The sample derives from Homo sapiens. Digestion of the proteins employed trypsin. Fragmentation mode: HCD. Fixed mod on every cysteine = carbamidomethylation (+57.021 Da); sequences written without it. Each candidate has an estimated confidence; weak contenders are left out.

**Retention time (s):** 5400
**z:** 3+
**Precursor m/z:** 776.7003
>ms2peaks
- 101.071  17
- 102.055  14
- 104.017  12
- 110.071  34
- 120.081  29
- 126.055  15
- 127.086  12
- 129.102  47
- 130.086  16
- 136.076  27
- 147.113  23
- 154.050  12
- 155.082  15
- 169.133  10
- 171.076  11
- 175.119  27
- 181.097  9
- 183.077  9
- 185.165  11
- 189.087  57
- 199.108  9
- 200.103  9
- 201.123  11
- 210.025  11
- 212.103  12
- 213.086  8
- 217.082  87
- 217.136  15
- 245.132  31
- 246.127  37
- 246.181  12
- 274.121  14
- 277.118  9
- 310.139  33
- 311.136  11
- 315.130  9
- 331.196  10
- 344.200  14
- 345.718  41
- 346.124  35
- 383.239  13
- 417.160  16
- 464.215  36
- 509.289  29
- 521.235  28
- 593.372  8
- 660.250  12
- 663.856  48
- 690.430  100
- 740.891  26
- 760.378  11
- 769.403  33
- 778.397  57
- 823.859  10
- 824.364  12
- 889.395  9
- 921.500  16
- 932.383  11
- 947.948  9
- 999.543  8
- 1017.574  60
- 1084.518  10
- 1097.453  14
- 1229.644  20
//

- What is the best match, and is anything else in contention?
  SEEAQDMGPGPPDPTEPPLHVK (prob. 99%)

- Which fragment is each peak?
  immonium Q (101.07); immonium E (102.06); immonium H (110.07); internal-GP-CO (127.09); y1-H2O (129.10); y1-NH3 (130.09); y1 (147.11); internal-GP (155.08); internal-PT-H2O (181.10); a2 (189.09); internal-PT (199.11); internal-AQ (200.10); internal-GPG (212.10); internal-PD (213.09); b2 (217.08); y2 (246.18); internal-PPD (310.14); internal-AQD (315.13); y6++ (345.72); b3 (346.12); y3 (383.24); b4 (417.16); internal-PGPPD (464.22); y9++ (509.29); y5 (593.37); b6 (660.25); y12++ (663.86); y6 (690.43); y14++ (740.89); y15++ (769.40); y18-NH3++ (947.95); y9 (1017.57); y11 (1229.64)

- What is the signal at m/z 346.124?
  The peak at m/z 346.124 is assigned to b3, which represents the first 3 residues (SEE), charge 1+.

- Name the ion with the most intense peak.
  At m/z 690.430 the ion is y6, which denotes the last 6 residues (PPLHVK), charge 1+.

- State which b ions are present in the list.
  b2, b3, b4 and b6.

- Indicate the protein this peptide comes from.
  Krueppel-like factor 1 (KLF1, Q13351), residues 33 to 54.